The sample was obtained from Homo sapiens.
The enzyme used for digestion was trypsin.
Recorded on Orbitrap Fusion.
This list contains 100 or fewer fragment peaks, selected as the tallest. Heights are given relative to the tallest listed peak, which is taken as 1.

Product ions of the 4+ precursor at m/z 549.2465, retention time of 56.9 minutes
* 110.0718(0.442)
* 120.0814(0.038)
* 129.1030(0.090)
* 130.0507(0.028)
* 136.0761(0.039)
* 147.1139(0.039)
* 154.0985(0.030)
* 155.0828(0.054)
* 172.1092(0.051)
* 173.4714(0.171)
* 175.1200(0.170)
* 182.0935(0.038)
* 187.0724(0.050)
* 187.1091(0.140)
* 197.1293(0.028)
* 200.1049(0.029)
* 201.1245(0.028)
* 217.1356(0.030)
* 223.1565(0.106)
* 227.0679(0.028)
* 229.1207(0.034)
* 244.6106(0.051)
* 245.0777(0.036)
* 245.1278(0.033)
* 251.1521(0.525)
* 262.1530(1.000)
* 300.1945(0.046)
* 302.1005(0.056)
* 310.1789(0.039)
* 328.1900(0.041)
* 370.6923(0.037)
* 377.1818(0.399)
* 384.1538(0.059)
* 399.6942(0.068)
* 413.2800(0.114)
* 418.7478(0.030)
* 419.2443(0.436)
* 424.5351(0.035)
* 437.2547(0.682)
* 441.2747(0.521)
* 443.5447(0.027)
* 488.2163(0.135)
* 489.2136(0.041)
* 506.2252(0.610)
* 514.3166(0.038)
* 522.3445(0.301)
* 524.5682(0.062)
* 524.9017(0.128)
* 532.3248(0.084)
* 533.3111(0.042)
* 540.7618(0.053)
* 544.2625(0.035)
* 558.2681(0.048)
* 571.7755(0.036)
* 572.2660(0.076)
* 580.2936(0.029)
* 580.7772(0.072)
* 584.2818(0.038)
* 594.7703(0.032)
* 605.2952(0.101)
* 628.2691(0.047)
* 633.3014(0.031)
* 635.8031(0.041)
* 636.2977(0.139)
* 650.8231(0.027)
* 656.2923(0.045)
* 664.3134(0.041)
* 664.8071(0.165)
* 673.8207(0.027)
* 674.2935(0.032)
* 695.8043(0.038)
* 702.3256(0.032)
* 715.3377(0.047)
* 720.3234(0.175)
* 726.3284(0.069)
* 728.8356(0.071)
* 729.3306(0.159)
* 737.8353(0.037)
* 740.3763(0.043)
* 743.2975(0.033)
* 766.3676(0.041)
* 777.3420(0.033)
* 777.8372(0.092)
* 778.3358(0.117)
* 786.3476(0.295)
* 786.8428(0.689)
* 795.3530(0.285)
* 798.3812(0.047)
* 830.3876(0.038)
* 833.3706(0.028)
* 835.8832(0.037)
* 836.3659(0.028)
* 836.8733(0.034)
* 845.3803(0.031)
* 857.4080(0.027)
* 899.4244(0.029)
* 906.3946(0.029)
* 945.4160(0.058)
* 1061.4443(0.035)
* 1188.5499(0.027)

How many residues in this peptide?
A total of 19 residues.

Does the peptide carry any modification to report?
Yes. On the peptide: deamidation on N17.

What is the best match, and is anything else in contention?
QASDKDDRPFQGEDVEN(+0.98)SR (0.99)

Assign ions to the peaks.
175.1200,y(1)
262.1530,y(2)
377.1818,y(3)
506.2252,y(4)
605.2952,y(5)
720.3234,y(6)
906.3946,y(8)
200.1049,b(2)
580.7772,b(10)(2+)
737.8353,b(13)(2+)
795.3530,b(14)(2+)
245.1278,y(2)-NH3
488.2163,y(4)-H2O
244.6106,y(4)-H2O(2+)
182.0935,b(2)-H2O
384.1538,b(4)-H2O
628.2691,b(6)-NH3
743.2975,b(7)-NH3
571.7755,b(10)-H2O(2+)
572.2660,b(10)-NH3(2+)
635.8031,b(11)-H2O(2+)
636.2977,b(11)-NH3(2+)
664.3134,b(12)-H2O(2+)
664.8071,b(12)-NH3(2+)
728.8356,b(13)-H2O(2+)
729.3306,b(13)-NH3(2+)
786.3476,b(14)-H2O(2+)
786.8428,b(14)-NH3(2+)
835.8832,b(15)-H2O(2+)
172.1092,a(2)
187.0724,int. GE
201.1245,int. VE-CO
227.0679,int. ED-H2O
229.1207,int. VE
245.0777,int. ED
302.1005,int. GED
120.0814,immonium F

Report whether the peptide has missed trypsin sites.
The missed-cleavage count is 1, with no cut after K5.

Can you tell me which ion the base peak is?
Identity of m/z 262.1530: y(2) - the last 2 residues (SR), charge 1+.

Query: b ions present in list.
b2, b10, b13 and b14.